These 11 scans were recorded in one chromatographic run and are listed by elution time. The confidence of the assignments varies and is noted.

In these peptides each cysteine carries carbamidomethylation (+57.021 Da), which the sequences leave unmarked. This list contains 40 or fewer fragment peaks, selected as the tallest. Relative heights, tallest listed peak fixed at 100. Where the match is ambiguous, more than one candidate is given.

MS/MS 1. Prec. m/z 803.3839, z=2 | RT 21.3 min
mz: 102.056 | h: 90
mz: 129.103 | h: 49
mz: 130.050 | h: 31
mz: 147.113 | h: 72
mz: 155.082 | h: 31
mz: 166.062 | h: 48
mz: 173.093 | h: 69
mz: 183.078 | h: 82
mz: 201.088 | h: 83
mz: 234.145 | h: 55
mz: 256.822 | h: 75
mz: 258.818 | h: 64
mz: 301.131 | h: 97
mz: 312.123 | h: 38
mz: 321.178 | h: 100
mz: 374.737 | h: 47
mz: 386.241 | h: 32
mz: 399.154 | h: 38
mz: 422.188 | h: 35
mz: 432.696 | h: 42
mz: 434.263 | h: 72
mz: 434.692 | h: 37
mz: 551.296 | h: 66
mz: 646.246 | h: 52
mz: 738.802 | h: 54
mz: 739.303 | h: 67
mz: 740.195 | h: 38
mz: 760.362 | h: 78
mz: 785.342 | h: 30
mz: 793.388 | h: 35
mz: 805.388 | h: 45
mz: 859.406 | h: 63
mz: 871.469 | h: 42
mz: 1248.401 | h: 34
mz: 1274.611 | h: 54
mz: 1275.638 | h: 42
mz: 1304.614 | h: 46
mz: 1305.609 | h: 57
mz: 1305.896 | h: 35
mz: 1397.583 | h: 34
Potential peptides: {"EAESSTQ[Deamidated]SNHVISSK at M+1": "70%", "EAESSTQSNHVISSK at M+2": "20%"}
The 1 Da shift has two readings: isotope or deamidation.
Fragment matches, taking the likeliest candidate: [(321.178, "y(3)"), (102.056, "a(1)"), (201.088, "b(2)"), (183.078, "b(2)-H2O"), (147.113, "y(1)"), (434.263, "y(4)"), (173.093, "a(2)"), (234.145, "y(2)"), (129.103, "y(1)-H2O"), (871.469, "y(8)"), (1275.638, "y(12)"), (312.123, "b(3)-H2O"), (399.154, "b(4)-H2O")]

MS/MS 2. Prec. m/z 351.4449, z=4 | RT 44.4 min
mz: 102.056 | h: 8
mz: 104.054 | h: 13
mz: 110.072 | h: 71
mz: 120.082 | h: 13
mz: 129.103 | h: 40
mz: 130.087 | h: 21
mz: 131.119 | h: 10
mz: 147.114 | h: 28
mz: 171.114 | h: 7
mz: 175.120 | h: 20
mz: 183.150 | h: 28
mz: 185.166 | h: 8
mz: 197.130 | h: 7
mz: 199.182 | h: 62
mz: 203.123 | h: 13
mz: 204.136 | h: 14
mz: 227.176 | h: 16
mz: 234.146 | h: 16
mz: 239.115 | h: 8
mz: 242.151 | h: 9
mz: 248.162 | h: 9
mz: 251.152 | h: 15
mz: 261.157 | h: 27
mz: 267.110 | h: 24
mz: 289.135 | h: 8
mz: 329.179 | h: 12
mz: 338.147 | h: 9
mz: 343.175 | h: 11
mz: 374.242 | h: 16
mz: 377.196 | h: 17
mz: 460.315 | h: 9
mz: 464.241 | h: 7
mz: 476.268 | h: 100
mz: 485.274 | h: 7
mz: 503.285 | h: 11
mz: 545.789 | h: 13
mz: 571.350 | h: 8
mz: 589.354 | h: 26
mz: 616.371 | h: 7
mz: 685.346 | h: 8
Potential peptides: {"TPLHEAHIELGGK at M+1": "99%"}
Monoisotopic mass: 1400.7412 Da
Fragment matches: [(110.072, "imm. H"), (129.103, "y(1)-H2O"), (147.114, "y(1)"), (261.157, "y(3)"), (130.087, "y(1)-NH3"), (374.242, "y(4)"), (204.136, "y(2)"), (545.789, "y(10)++"), (503.285, "y(5)"), (338.147, "internal-HEA"), (685.346, "internal-PLHEAH"), (102.056, "imm. E"), (485.274, "y(5)-H2O"), (616.371, "y(6)"), (171.114, "a(2)")]

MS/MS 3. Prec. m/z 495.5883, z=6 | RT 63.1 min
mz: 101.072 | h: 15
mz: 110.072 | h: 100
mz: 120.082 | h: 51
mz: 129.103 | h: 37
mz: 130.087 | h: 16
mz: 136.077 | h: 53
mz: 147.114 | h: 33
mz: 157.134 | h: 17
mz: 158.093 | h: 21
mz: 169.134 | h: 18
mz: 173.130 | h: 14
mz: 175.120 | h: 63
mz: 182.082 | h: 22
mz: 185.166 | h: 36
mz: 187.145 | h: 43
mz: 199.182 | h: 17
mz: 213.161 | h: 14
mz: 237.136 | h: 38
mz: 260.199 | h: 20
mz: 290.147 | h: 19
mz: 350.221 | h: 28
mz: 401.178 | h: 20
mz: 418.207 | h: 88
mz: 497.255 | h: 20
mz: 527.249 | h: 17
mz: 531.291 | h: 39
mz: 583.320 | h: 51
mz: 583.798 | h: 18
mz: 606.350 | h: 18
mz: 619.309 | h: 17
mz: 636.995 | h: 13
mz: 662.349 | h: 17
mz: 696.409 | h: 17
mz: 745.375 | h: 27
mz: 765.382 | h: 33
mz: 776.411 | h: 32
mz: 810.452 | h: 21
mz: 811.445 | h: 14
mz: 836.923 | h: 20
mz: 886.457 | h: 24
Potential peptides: {"RYPNQQEHLAHNIAVHAAGADAAIQDR at M+2": "90%"}
Monoisotopic mass: 2965.4655 Da
Fragment matches: [(110.072, "imm. H"), (418.207, "y(3)"), (175.120, "y(1)"), (136.077, "imm. Y"), (531.291, "y(4)"), (237.136, "internal-VH"), (765.382, "b(21)+++"), (886.457, "b(15)++"), (158.093, "y(1)-NH3"), (836.923, "b(14)++"), (401.178, "y(3)-NH3"), (290.147, "y(2)"), (527.249, "b(8)++"), (619.309, "b(10)++"), (101.072, "imm. Q"), (636.995, "b(16)+++")]

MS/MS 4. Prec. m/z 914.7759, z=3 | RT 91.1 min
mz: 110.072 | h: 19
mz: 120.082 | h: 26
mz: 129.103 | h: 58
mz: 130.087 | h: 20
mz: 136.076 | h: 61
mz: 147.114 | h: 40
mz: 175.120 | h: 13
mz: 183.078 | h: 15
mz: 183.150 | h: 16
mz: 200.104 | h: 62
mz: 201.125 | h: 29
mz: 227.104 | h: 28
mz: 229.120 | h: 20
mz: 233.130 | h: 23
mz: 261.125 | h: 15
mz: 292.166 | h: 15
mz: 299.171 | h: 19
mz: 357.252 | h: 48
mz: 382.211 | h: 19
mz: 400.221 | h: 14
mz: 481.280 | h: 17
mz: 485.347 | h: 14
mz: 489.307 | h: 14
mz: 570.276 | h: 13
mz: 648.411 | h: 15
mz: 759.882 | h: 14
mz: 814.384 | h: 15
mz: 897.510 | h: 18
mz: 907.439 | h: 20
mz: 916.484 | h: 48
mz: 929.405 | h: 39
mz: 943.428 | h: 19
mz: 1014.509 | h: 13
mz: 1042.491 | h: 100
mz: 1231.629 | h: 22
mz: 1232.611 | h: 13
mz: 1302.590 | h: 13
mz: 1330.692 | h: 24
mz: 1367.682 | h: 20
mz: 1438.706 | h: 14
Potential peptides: {"IDYVAHDDLPYASSDSDDIYKPIK at M+2": "90%"}
Monoisotopic mass: 2739.2916 Da
Fragment matches: [(1042.491, "b(9)"), (136.076, "imm. Y"), (129.103, "y(1)-H2O"), (357.252, "y(3)"), (147.114, "y(1)"), (929.405, "b(8)"), (201.125, "a(2)"), (233.130, "internal-PY-CO"), (1367.682, "y(12)"), (229.120, "b(2)"), (130.087, "y(1)-NH3"), (110.072, "imm. H"), (261.125, "internal-PY"), (648.411, "y(5)"), (292.166, "internal-YK"), (814.384, "b(7)"), (1438.706, "y(13)"), (485.347, "y(4)"), (570.276, "b(10)++")]

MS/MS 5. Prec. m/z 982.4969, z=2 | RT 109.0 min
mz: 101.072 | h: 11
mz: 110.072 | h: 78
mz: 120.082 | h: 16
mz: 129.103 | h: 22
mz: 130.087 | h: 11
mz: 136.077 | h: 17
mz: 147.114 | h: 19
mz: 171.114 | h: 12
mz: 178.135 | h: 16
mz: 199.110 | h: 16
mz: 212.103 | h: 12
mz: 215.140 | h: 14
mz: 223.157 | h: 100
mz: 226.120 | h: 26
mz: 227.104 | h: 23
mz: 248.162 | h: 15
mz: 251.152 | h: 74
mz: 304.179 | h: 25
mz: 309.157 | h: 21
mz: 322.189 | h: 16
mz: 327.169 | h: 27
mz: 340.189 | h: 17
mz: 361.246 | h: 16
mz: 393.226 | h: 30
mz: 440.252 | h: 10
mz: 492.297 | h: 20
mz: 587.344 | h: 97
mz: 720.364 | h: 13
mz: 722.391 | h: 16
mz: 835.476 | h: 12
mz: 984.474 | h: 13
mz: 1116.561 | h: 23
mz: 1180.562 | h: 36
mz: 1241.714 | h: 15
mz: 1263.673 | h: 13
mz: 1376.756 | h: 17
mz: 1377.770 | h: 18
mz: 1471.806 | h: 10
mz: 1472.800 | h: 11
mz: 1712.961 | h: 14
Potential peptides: {"ELTPQTLPTDFPLM[Oxidation]SEK at M+1": "60%"}
Fragment matches: [(1180.562, "y(10)"), (1116.561, "y(10)-CH4SO"), (129.103, "y(1)-H2O"), (147.114, "y(1)"), (120.082, "imm. F"), (215.140, "a(2)"), (720.364, "y(6)"), (101.072, "imm. Q"), (130.087, "y(1)-NH3")]

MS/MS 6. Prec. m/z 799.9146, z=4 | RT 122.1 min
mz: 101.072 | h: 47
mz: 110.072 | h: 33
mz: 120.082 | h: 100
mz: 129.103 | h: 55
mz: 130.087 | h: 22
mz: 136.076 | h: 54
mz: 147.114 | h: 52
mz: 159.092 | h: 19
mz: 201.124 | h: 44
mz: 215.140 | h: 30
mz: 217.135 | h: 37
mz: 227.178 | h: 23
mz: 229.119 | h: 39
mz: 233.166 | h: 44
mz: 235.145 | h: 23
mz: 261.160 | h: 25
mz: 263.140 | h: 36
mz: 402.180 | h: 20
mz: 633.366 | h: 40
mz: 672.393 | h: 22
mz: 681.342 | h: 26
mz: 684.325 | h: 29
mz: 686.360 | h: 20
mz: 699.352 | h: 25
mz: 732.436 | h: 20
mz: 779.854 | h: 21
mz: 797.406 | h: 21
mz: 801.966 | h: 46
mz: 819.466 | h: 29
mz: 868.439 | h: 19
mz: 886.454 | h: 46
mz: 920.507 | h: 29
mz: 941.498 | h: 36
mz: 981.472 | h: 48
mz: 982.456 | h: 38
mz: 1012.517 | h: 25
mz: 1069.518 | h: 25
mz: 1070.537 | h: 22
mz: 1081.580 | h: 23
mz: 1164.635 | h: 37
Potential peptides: {"IFDNLEVNIGNHGHEELVPFTSVAQTSVK at M+2": "85%"}
Monoisotopic mass: 3193.6044 Da
Fragment matches: [(120.082, "imm. F"), (129.103, "y(1)-H2O"), (147.114, "y(1)"), (101.072, "imm. Q"), (886.454, "y(16)++"), (233.166, "a(2)"), (633.366, "y(6)"), (1164.635, "y(11)"), (110.072, "imm. H"), (920.507, "y(9)"), (819.466, "y(8)"), (261.160, "b(2)"), (130.087, "y(1)-NH3"), (732.436, "y(7)")]

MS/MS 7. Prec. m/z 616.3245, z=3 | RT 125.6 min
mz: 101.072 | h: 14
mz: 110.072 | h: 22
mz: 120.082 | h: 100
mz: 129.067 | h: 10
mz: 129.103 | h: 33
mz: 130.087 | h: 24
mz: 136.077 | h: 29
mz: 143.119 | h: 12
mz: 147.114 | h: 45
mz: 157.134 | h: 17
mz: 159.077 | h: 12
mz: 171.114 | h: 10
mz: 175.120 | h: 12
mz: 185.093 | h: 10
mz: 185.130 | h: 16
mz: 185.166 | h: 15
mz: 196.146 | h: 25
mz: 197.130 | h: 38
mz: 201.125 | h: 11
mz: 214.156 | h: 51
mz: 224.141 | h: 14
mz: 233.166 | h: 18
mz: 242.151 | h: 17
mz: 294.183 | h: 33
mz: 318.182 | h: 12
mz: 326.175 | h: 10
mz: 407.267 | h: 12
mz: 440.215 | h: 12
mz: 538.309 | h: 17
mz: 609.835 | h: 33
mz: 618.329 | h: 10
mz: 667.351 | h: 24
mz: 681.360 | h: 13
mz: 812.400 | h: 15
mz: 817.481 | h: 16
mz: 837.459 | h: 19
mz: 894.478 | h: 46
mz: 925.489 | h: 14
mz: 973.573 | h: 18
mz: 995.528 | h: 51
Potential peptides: {"FPSLSLHGIEGAFSGAGAK at M+1": "35%"}
Fragment matches: [(120.082, "imm. F"), (147.114, "y(1)"), (129.103, "y(1)-H2O"), (130.087, "y(1)-NH3"), (110.072, "imm. H"), (201.125, "y(2)-NH3")]

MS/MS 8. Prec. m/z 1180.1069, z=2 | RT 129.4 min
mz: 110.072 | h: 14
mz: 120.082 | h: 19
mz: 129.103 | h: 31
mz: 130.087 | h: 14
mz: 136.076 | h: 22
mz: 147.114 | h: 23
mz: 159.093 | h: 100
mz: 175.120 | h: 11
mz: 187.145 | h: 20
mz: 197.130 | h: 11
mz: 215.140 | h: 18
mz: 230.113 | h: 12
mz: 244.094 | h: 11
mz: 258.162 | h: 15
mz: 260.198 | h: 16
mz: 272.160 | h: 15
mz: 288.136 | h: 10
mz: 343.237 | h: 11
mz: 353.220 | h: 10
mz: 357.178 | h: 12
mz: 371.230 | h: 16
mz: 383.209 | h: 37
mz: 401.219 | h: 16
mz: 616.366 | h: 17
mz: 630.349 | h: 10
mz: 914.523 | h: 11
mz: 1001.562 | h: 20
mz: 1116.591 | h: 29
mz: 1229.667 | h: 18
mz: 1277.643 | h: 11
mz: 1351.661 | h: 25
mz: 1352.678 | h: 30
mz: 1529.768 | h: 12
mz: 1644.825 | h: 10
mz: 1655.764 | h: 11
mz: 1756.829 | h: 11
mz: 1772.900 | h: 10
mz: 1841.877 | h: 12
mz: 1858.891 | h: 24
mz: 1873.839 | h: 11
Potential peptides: {"LTWVSENNNALDSANLNEIIK at M+1": "95%"}
Monoisotopic mass: 2357.1863 Da
Fragment matches: [(159.093, "imm. W"), (383.209, "b(3)-H2O"), (129.103, "y(1)-H2O"), (1116.591, "y(10)"), (1858.891, "y(17)"), (147.114, "y(1)"), (1001.562, "y(9)"), (187.145, "a(2)"), (1229.667, "y(11)"), (215.140, "b(2)"), (616.366, "y(5)"), (401.219, "b(3)"), (260.198, "y(2)"), (130.087, "y(1)-NH3"), (1841.877, "y(17)-NH3"), (357.178, "internal-LNE"), (244.094, "internal-EN"), (197.130, "b(2)-H2O"), (914.523, "y(8)"), (288.136, "internal-TW")]

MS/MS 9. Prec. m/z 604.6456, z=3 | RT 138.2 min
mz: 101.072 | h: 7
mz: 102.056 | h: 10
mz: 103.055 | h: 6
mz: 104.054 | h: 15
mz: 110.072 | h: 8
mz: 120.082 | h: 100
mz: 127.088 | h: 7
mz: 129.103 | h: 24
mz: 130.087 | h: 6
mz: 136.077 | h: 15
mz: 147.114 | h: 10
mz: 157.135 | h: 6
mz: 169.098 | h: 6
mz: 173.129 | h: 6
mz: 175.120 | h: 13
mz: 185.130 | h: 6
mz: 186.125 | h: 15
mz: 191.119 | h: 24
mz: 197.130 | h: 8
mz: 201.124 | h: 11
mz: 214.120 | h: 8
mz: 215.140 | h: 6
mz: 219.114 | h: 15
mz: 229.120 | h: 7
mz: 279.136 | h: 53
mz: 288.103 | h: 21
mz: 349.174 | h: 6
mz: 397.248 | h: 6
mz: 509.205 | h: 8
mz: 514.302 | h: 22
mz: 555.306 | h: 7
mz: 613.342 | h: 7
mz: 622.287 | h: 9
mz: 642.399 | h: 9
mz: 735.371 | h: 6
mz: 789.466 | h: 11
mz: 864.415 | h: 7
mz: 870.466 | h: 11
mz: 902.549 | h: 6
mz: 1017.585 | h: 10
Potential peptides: {"FAMEDSLDLFKPLER at M+1": "99%"}
Monoisotopic mass: 1809.8971 Da
Fragment matches: [(120.082, "imm. F"), (191.119, "a(2)"), (514.302, "y(4)"), (219.114, "b(2)"), (104.054, "imm. M"), (175.120, "y(1)"), (789.466, "y(6)"), (201.124, "internal-SL"), (1017.585, "y(8)"), (102.056, "imm. E"), (642.399, "y(5)"), (229.120, "internal-LD"), (173.129, "internal-SL-CO"), (902.549, "y(7)")]

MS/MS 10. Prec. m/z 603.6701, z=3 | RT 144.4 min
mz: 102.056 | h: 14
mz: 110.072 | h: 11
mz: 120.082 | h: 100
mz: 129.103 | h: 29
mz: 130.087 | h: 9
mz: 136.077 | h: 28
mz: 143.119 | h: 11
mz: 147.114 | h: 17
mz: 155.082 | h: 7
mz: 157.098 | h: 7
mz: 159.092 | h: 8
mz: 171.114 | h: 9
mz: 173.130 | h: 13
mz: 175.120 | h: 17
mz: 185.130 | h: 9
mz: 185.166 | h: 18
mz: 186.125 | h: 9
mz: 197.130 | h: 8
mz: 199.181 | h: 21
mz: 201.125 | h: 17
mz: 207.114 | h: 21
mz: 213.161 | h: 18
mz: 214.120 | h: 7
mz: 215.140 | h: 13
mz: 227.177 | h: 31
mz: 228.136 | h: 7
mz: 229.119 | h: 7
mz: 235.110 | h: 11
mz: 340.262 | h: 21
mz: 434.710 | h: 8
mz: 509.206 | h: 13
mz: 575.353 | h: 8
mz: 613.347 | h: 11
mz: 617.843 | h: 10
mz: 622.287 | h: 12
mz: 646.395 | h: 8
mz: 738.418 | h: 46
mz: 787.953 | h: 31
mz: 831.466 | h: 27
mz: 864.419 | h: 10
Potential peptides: {"FSVGALPLINEATVISR with a sodium ion in place of a proton (+21.982 Da); the site is not settled": "40%"}
Fragment matches: [(120.082, "imm. F"), (738.418, "y(14)++"), (787.953, "y(15)++"), (227.177, "internal-LI"), (129.103, "internal-VG-CO"), (831.466, "y(16)++"), (207.114, "a(2)"), (199.181, "internal-LI-CO"), (185.166, "internal-VI-CO"), (213.161, "internal-VI"), (201.125, "internal-TV"), (175.120, "y(1)"), (173.130, "internal-TV-CO"), (235.110, "b(2)"), (617.843, "y(11)++"), (185.130, "internal-AL"), (575.353, "y(5)"), (646.395, "y(6)"), (228.136, "internal-IN"), (157.098, "internal-VG")]

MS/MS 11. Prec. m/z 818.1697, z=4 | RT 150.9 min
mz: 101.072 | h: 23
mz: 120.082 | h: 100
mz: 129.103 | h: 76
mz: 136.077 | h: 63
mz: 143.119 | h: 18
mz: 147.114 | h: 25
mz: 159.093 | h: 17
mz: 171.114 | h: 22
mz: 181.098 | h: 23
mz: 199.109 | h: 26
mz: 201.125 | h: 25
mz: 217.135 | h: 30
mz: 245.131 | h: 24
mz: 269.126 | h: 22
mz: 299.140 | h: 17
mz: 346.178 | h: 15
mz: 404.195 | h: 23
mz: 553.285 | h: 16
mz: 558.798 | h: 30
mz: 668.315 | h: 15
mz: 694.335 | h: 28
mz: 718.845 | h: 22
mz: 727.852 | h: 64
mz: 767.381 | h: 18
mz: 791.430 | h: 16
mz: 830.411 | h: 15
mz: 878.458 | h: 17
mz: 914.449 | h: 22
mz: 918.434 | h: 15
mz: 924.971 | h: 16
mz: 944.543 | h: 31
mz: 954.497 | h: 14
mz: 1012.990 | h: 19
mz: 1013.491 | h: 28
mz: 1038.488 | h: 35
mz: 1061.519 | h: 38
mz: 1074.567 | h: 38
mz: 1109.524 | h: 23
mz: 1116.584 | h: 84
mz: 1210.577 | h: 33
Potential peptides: {"DIKPDNFLIGKPDTPEANQIFFVDFGMAK at M+2": "80%", "DIKPDNFLIGKPDTPEAN[Deamidated]QIFFVDFGMAK at M+1": "10%"}
The 1 Da shift has two readings: isotope or deamidation.
Fragment matches, taking the likeliest candidate: [(120.082, "imm. F"), (129.103, "y(1)-H2O"), (1061.519, "y(9)"), (201.125, "a(2)"), (147.114, "y(1)"), (101.072, "imm. Q"), (914.449, "y(8)"), (767.381, "y(7)"), (553.285, "y(5)"), (668.315, "y(6)"), (830.411, "b(7)")]

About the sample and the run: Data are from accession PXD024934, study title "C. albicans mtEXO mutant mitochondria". Sample species: Candida albicans. The study examines how loss of the main mitochondrial RNA-degrading complex (mtEXO) changes the mitochondrial proteome of Candida albicans. Proteins from mitochondria isolated from mutant and control strains were compared by LC-MS/MS. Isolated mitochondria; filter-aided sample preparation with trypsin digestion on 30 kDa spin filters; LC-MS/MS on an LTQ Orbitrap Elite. Conditions of this sample: material: isolated mitochondria; extract: FASP trypsin digest. The protease used was trypsin. Instrument and fragmentation method: LTQ Orbitrap Elite, HCD.